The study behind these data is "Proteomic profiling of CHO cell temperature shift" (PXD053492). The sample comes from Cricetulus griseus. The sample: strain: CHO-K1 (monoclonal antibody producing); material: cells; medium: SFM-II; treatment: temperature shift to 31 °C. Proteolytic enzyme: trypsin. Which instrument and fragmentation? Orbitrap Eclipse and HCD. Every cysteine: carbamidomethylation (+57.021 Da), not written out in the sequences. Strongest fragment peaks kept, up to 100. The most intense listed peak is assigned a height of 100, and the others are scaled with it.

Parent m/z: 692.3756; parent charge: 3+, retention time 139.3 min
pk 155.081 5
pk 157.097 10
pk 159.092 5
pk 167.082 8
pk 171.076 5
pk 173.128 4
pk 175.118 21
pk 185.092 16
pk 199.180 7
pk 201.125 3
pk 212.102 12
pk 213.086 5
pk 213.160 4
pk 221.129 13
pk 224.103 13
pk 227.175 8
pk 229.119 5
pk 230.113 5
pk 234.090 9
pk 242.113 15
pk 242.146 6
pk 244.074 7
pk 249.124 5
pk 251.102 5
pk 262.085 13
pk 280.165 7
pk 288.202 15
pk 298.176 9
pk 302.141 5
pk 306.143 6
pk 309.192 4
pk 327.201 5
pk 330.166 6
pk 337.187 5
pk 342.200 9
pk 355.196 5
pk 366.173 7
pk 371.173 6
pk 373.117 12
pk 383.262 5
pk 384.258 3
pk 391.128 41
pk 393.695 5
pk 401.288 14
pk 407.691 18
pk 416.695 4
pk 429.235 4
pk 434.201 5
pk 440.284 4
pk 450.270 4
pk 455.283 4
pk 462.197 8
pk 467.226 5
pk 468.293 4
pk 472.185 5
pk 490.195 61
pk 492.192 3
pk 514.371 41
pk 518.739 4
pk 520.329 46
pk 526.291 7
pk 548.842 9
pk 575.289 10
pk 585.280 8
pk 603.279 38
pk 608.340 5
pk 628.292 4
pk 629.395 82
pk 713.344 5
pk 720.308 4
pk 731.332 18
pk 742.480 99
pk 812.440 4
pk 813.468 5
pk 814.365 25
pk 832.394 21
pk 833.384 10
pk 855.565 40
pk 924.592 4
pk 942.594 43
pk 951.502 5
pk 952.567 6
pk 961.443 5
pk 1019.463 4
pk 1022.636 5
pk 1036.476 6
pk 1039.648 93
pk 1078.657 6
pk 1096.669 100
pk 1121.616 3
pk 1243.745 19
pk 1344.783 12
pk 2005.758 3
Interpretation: CTEVIQTFGPSLLDILLR
Reliability: 0.99
Calculated monoisotopic mass: 2074.1133 Da | Error: -4.0 ppm | Bonds covered: 16 of 17 | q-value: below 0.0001 | Neutral mass: 2074.105 Da | Residues whose order the peaks leave open: C1-T2
Matched peaks: 175.12: y1, 288.20: y2, 401.29: y3, 514.37: y4, 629.40: y5, 742.48: y6, 855.57: y7, 942.59: y8, 1039.65: y9, 520.33: y9++, 1096.67: y10, 548.84: y10++, 1243.75: y11, 1344.78: y12, 262.09: b2, 391.13: b3, 490.20: b4, 603.28: b5, 731.33: b6, 832.39: b7, 1036.48: b9, 384.26: y3-NH3, 924.59: y8-H2O, 1078.66: y10-H2O, 244.07: b2-H2O, 373.12: b3-H2O, 472.19: b4-H2O, 814.37: b7-H2O, 961.44: b8-H2O, 234.09: a2, 462.20: a4, 155.08: GP internal, 157.10: PS-CO internal, 167.08: PS-H2O internal, 173.13: SL-CO internal, 185.09: PS internal, 199.18: LL-CO internal, 201.13: SL internal, 212.10: QT-H2O internal, 213.16: VI internal, 221.13: TF-CO internal, 224.10: GPS-H2O internal, 227.18: LL internal, 229.12: EV internal, 230.11: QT internal, 242.11: GPS internal, 249.12: TF internal, 280.17: PSL-H2O internal, 298.18: PSL internal, 306.14: TFG internal, 330.17: TEV internal, 342.20: EVI internal, 355.20: GPSL internal, 429.24: SLLD internal, 434.20: QTFG internal, 455.28: LLDI internal